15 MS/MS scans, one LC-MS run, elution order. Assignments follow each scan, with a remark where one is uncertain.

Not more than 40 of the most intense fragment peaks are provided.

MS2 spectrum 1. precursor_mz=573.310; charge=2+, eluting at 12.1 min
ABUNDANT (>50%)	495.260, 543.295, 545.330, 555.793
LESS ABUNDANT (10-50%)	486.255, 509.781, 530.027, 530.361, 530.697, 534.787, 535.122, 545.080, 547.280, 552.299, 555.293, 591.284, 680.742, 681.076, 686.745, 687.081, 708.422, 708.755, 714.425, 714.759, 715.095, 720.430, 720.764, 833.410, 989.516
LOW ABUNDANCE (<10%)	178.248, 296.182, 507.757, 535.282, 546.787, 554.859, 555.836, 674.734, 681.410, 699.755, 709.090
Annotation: 591.28 (y7), 833.41 (y9), 989.52 (y10), 495.26 (y10++), 486.26 (b10++), 296.18 (b2-NH3)
Peptide call: RRLESSGAGGR
Estimated confidence: 90%
Competing matches: none
Mods: none
Bonds covered: 4 of 10
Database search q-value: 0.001
Source protein: Myeloid leukemia factor 2 (MLF2, Q15773)
Organism: Homo sapiens
Order not shown by the fragments: L3-E4, S5-G10

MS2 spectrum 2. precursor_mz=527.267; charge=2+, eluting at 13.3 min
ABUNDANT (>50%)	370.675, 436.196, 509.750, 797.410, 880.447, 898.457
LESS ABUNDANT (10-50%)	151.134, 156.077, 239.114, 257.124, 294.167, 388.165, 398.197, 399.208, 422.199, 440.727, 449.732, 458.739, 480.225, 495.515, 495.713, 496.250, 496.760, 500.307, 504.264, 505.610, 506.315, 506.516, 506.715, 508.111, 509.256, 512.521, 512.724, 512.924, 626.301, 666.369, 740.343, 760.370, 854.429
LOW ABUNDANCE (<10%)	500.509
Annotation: 156.08 (y1), 257.12 (y2), 388.17 (y3), 760.37 (y7), 458.74 (y8++), 294.17 (b2), 666.37 (b6), 797.41 (b7), 399.21 (b7++), 898.46 (b8), 449.73 (b8++), 239.11 (y2-H2O), 880.45 (b8-H2O), 440.73 (b8-H2O++)
Peptide call: HRGTTIMTH
Estimated confidence: 99%
Competing matches: none
Mods: none
Bonds covered: 5 of 8
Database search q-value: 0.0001
Source protein: CD177 antigen (CD177, Q8N6Q3)
Organism: Homo sapiens
Order not shown by the fragments: G3-I6

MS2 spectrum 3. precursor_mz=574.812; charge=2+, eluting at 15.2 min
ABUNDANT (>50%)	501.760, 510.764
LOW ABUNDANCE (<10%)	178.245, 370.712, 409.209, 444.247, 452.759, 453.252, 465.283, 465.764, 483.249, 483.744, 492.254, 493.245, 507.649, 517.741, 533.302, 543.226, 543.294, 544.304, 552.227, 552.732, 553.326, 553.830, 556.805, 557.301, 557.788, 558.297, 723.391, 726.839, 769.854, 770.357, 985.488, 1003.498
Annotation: 409.21 (y3), 370.71 (b6++), 444.25 (b7++), 501.76 (b8++), 723.39 (b6-NH3), 985.49 (b8-NH3), 493.25 (b8-NH3++)
Peptide call: GRIRQEFDK
Estimated confidence: 90%
Competing matches: none
Mods: none
Bonds covered: 3 of 8
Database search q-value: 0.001
Source protein: E3 ubiquitin-protein ligase TRIM35 (TRIM35, Q9UPQ4)
Organism: Homo sapiens
Order not shown by the fragments: G1-E6

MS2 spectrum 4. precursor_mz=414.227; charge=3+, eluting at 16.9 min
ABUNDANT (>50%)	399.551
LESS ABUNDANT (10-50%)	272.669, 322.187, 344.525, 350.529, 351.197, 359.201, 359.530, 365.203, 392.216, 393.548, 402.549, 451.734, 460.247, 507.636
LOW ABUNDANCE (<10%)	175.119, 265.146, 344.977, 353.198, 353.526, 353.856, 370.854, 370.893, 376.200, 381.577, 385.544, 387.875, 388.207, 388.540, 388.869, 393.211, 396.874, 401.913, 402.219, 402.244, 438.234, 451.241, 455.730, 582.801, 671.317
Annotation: 322.19 (y2), 671.32 (y5), 460.25 (b7++), 455.73 (y7-H2O++), 451.24 (b7-H2O++), 451.73 (b7-NH3++)
Peptide call: RRTRFSDRF
Estimated confidence: 90%
Competing matches: none
Mods: none
Bonds covered: 2 of 8
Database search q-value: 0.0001
Source protein: Dedicator of cytokinesis protein 8 (DOCK8, Q8NF50)
Organism: Homo sapiens
Order not shown by the fragments: R1-R4, F5-D7, R8-F9

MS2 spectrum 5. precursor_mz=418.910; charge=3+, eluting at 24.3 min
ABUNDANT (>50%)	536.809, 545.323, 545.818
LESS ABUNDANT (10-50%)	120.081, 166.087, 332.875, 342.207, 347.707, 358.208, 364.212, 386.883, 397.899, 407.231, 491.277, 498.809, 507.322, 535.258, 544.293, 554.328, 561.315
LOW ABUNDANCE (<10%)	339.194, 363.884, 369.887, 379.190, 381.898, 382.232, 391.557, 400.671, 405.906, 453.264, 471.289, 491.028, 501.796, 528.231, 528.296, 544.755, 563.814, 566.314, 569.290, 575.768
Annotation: 166.09 (y1), 566.31 (y4), 347.71 (y5++), 563.81 (y8++), 561.32 (b4), 545.32 (b8++), 339.19 (y5-NH3++), 544.29 (b4-NH3), 471.29 (b7-NH3++), 536.81 (b8-NH3++), 120.08 (imm F)
Peptide call: KRFEKRLMF
Estimated confidence: 99%
Competing matches: none
Mods: none
Bonds covered: 4 of 8
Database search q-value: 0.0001
Source protein: FAST kinase domain-containing protein 2, mitochondrial (FASTKD2, Q9NYY8)
Organism: Homo sapiens
Order not shown by the fragments: R2-E4, R6-M8

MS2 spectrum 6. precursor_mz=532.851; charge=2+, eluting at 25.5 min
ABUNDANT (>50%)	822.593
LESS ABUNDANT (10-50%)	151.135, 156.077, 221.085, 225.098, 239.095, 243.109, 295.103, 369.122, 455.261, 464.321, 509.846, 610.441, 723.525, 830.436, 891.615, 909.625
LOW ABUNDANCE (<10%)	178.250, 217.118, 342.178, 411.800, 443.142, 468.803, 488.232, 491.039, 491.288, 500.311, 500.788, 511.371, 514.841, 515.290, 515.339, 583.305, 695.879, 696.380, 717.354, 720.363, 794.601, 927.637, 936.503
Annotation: 156.08 (y1), 243.11 (y2), 342.18 (y3), 455.26 (y4), 468.80 (y8++), 511.37 (b4), 610.44 (b5), 723.53 (b6), 822.59 (b7), 411.80 (b7++), 909.63 (b8), 225.10 (y2-H2O), 891.62 (b8-H2O), 794.60 (a7)
Peptide call: KRILVLVSH
Estimated confidence: 99%
Competing matches: none
Mods: none
Bonds covered: 6 of 8
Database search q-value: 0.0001
Source protein: ATP-binding cassette sub-family F member 2 (ABCF2, Q9UG63)
Organism: Homo sapiens
Order not shown by the fragments: R2-L4

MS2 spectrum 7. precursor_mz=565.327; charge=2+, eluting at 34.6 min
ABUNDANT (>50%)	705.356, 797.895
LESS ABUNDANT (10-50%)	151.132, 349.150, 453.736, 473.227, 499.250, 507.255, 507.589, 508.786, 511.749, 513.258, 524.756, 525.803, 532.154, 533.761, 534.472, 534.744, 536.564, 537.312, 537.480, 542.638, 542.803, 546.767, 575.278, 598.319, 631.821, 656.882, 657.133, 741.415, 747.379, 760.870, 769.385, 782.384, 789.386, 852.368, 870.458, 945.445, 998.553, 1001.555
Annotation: 1001.56 (y8), 741.42 (b6), 870.46 (b7), 998.55 (b8)
Peptide call: KLEEQLEKI
Estimated confidence: 50%
Competing matches: KLQEEIEKI 10%
More than one peptide fits the precursor and some of the fragments.

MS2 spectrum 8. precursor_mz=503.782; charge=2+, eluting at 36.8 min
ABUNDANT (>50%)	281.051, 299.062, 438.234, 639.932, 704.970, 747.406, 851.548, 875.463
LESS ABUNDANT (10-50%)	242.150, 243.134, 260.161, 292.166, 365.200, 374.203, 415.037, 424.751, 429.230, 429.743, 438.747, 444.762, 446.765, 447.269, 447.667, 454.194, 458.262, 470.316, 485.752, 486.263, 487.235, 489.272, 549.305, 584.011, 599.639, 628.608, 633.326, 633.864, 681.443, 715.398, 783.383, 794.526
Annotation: 260.16 (y2), 458.26 (y4), 549.31 (b5), 747.41 (b7), 374.20 (b7++), 875.46 (b8), 438.23 (b8++), 242.15 (y2-H2O), 243.13 (y2-NH3), 365.20 (b7-H2O++), 429.23 (b8-H2O++)
Peptide call: KLYGSPTQI
Estimated confidence: 90%
Competing matches: none
Mods: none
Bonds covered: 3 of 8
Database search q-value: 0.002
Source protein: Putative Polycomb group protein ASXL2 (ASXL2, Q76L83)
Organism: Homo sapiens
Order not shown by the fragments: K1-S5, P6-T7

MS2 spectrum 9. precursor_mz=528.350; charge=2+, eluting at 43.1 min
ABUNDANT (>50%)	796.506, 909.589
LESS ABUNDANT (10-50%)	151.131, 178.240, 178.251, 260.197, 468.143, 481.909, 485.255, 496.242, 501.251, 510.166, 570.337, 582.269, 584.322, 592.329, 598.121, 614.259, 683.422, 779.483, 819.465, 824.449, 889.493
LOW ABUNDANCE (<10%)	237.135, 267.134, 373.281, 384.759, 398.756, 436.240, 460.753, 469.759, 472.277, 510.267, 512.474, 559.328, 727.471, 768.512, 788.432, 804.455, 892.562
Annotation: 260.20 (y2), 373.28 (y3), 570.34 (b5), 683.42 (b6), 796.51 (b7), 398.76 (b7++), 909.59 (b8), 779.48 (b7-NH3), 892.56 (b8-NH3), 768.51 (a7)
Peptide call: NRSIVLLLK
Estimated confidence: 75%
Competing matches: AVKRDLLIK 15%; DLRGKILIK 10%
More than one peptide fits the precursor and some of the fragments.

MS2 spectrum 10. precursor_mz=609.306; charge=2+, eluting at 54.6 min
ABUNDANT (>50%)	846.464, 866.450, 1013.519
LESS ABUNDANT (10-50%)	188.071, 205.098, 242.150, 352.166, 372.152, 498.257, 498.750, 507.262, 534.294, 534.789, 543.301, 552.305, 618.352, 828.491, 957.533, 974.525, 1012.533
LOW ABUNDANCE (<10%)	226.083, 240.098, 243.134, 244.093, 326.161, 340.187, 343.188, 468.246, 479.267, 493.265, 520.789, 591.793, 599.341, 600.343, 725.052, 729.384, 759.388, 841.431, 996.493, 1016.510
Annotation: 205.10 (y1), 352.17 (y2), 846.46 (y6), 974.53 (y7), 244.09 (b2), 372.15 (b3), 866.45 (b7), 1013.52 (b8), 507.26 (b8++), 226.08 (b2-H2O), 996.49 (b8-NH3), 498.26 (b8-H2O++), 498.75 (b8-NH3++), 242.15 (QL internal)
Peptide call: NEQPRQLFW
Estimated confidence: 99%
Competing matches: none
Mods: none
Bonds covered: 4 of 8
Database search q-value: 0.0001
Source protein: Methyl-CpG-binding domain protein 2 (MBD2, Q9UBB5)
Organism: Homo sapiens
Order not shown by the fragments: N1-E2, P4-L7
Probable second peptide in the scan: WRFKPIEQL/2 at m/z 608.85, with 343.19 (b2), 599.34 (y5), 618.35 (b4), 828.49 (b6), 957.53 (b7)

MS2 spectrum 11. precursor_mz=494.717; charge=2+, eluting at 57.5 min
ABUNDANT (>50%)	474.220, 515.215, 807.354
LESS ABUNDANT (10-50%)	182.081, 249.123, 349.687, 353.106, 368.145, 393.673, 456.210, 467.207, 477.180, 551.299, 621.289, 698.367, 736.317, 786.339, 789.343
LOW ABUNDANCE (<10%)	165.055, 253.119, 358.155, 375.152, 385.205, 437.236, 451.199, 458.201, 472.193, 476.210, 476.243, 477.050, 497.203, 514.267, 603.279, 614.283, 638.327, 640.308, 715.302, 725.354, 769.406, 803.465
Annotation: 182.08 (y1), 253.12 (y2), 368.15 (y3), 515.22 (y4), 614.28 (y5), 375.15 (b4), 474.22 (b5), 621.29 (b6), 736.32 (b7), 807.35 (b8), 497.20 (y4-H2O), 456.21 (b5-H2O), 603.28 (b6-H2O), 789.34 (b8-H2O)
Peptide call: SEASVFDAY
Estimated confidence: 99%
Competing matches: none
Mods: none
Bonds covered: 5 of 8
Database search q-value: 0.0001
Source protein: Small ribosomal subunit protein eS26 (RPS26, P62854)
Organism: Homo sapiens
Order not shown by the fragments: S1-S4

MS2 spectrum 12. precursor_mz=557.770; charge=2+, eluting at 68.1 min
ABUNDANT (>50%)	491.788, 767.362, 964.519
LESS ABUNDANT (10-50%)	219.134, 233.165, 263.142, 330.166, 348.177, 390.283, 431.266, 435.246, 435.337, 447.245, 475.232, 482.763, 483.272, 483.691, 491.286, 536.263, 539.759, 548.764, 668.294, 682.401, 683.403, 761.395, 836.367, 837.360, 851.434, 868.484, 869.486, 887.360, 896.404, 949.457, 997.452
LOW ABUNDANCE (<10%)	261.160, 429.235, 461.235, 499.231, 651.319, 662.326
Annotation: 219.13 (y2), 348.18 (y3), 447.25 (y4), 261.16 (b2), 668.29 (b5), 767.36 (b6), 896.40 (b7), 997.45 (b8), 330.17 (y3-H2O), 429.24 (y4-H2O), 836.37 (y7-H2O), 949.46 (y8-H2O), 233.17 (a2), 548.76 (prec-H2O++)
Peptide call: FIDEYVETV
Estimated confidence: 99%
Competing matches: none
Mods: none
Bonds covered: 5 of 8
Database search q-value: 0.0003
Source protein: Phosphoinositide 3-kinase adapter protein 1 (PIK3AP1, Q6ZUJ8)
Organism: Homo sapiens
Order not shown by the fragments: F1-I2, D3-Y5

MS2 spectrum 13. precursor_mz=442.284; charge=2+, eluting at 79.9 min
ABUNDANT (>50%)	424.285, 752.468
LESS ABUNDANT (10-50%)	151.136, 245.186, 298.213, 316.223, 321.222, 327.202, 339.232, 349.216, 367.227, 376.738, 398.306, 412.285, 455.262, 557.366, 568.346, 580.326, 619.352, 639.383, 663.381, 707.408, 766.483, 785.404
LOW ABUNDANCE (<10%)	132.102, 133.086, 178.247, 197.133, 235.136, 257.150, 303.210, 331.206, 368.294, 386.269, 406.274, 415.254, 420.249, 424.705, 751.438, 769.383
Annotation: 132.10 (y1), 245.19 (y2), 316.22 (y3), 557.37 (y5), 327.20 (b4), 455.26 (b5), 568.35 (b6), 639.38 (b7), 752.47 (b8), 298.21 (y3-H2O)
Peptide call: ALAAQLALL
Estimated confidence: 85%
Competing matches: ALAALGAALL 10%
More than one peptide fits the precursor and some of the fragments.
Mods: none
Bonds covered: 5 of 8
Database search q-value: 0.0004
Source protein: Platelet glycoprotein Ib beta chain (GP1BB, P13224)
Organism: Homo sapiens
Order not shown by the fragments: A1-A4

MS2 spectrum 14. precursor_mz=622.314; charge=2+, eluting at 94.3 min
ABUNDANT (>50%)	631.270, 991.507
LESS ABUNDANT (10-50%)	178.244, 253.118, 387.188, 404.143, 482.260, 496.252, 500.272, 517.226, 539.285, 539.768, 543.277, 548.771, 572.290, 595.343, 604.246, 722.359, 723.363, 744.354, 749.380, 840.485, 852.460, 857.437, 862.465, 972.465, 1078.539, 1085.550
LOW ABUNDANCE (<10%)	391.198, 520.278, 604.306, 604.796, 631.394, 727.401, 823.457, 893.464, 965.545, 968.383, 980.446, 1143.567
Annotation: 253.12 (y2), 749.38 (b6), 862.47 (b7), 991.51 (b8), 496.25 (b8++), 1078.54 (b9), 539.77 (b9++), 500.27 (EKLE internal)
Peptide call: EYAKEKLESF
Estimated confidence: 90%
Competing matches: none
Mods: none
Bonds covered: 4 of 9
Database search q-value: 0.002
Source protein: Protein-L-isoaspartate O-methyltransferase domain-containing protein 1 (PCMTD1, Q96MG8)
Organism: Homo sapiens
Order not shown by the fragments: E1-K6

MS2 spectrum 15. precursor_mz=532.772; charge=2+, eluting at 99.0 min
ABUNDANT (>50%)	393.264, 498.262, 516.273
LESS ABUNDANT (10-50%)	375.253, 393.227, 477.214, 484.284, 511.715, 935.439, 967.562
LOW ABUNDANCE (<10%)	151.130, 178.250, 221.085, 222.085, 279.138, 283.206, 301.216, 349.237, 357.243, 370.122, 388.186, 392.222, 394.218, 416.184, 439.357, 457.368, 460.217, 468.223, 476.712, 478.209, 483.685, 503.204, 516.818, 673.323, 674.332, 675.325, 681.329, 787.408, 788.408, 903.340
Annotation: 279.14 (y2), 392.22 (y3), 673.32 (b6)
Peptide call: ALMDEILM[Oxidation]L
Estimated confidence: 60%
Competing matches: none

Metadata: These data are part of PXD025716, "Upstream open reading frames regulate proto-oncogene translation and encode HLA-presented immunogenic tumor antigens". Organism of origin: Homo sapiens. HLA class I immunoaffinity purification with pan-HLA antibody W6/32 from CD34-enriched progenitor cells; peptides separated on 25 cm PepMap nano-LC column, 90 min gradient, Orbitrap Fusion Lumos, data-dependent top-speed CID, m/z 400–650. Sample conditions: material: CD34-enriched hematopoietic progenitor cells from mobilized blood; clinical group: benign (no hematological malignancy); extract: HLA class I peptides (W6/32 immunoaffinity); method: nano-LC-MS/MS, Orbitrap Fusion Lumos, CID, positive. No protease step here; the peptides were measured undigested. Fragmentation by CID.